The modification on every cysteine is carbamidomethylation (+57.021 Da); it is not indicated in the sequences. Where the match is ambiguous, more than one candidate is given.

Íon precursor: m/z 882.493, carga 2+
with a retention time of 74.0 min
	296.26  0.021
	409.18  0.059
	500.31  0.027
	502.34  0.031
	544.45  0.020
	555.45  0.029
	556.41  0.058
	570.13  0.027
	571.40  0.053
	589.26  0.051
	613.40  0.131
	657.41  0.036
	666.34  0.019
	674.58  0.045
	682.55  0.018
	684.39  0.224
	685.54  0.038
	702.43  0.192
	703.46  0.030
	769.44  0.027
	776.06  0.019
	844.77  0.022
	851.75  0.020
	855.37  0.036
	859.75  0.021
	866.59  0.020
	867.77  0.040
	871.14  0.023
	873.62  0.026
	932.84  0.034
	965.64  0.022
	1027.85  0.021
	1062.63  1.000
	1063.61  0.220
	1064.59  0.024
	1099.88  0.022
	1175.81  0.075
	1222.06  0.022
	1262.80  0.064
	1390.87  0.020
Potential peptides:
1. LLFGASLPPSVYQMIK 90%
Mods: none
Calculated mass: 1762.9692 Da
Bond coverage: 6 of 15
Protein: ATP-dependent RNA helicase (Tb10.6k15.3650, Q38AQ5)
Position in protein: 277-292
Neutral mass: 1762.971 Da
Residues whose order the peaks leave open: G4-A5, P8-V11, Y12-K16
Assignments: b6-18 (571.40), b6 (589.26), a7 (674.58), y5 (682.55), b7-18 (684.39), b7-18 M+1 (685.54), b7 (702.43), b7 M+1 (703.46), y14^2 (769.44), parent-18^2 (873.62), y9 (1062.63), y9 M+1 (1063.61), y10 (1175.81), y11 (1262.80), y13 (1390.87)

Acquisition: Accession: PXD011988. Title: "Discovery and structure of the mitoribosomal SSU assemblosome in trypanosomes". This one is from Trypanosoma brucei brucei TREU927. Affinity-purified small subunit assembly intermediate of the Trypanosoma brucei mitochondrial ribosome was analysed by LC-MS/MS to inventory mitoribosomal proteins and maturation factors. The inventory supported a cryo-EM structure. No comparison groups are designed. The peptides result from digestion with trypsin. Acquired on LTQ Orbitrap Elite. MS2 resolution: low (0.5 m/z tolerance).